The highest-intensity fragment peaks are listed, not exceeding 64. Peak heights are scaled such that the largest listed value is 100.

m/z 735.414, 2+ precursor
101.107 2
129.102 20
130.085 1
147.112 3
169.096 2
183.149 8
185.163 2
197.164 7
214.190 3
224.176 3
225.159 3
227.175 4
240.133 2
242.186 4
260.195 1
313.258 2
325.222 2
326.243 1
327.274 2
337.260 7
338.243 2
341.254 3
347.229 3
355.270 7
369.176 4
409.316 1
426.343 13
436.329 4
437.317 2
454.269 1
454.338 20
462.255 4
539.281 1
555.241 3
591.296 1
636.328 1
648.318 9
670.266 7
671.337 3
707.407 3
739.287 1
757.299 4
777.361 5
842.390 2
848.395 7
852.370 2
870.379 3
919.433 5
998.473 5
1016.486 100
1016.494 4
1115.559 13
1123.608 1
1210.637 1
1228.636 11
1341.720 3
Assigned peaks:
- a1, 101.107
- y1-H2O, 129.102
- y1-NH3, 130.085
- y1, 147.112
- internal PA, 169.096
- a2, 214.190
- b2-H2O, 224.176
- b2-NH3, 225.159
- internal LL, 227.175
- internal PAA, 240.133
- b2, 242.186
- y2, 260.195
- internal LLV, 326.243
- a3, 327.274
- b3-H2O, 337.260
- b3-NH3, 338.243
- y3, 347.229
- b3, 355.270
- internal PAAE, 369.176
- a4, 426.343
- b4-H2O, 436.329
- b4, 454.338
- y4, 462.255
- internal PAAEGE, 555.241
- y5, 591.296
- y6, 648.318
- y7, 777.361
- y8, 848.395
- y9, 919.433
- y10-H2O, 998.473
- y10, 1016.486
- y11, 1115.559
- b12, 1210.637
- y12, 1228.636
- y13, 1341.720
Call: KLLVPAAEGEDSLK
Probability: 0.99
Chemical formula: C65H112N16O22
Explained intensity: 82%
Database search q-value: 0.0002
Order not fixed by the main ion series: none

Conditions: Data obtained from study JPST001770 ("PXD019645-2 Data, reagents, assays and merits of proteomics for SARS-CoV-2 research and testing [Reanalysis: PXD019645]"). Cell line proteomes, deep-scale with peptide fractionation; LC-MS/MS on an Orbitrap Fusion Lumos; reanalysed with MaxQuant. Protease for the digest: trypsin. These spectra were measured on Orbitrap Fusion Lumos.